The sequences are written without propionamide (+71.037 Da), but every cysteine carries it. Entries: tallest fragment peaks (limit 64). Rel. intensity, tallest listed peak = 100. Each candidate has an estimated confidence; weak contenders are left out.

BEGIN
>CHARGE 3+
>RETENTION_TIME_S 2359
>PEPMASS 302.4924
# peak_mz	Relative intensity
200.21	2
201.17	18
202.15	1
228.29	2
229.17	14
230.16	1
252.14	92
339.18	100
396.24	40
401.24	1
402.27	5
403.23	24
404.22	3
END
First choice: RACEISR (0.50); or another sequence or form (0.50)
Annotation: 402.27 b3, 228.29 b2

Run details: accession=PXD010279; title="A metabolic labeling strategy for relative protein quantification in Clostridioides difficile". Material from Clostridioides difficile 630 was analysed. The sample: strain: 630Δerm; material: cells; extract: cytosolic protein fraction; medium: brain heart infusion (BHI) complex medium; time: late exponential phase; internal standard: 15N-labelled cells grown on 15N-CDCM. Digestion: trypsin. Fragmentation: CID; instrument: LTQ Orbitrap Velos. Fragment masses are of low resolution, good to about 0.5 m/z.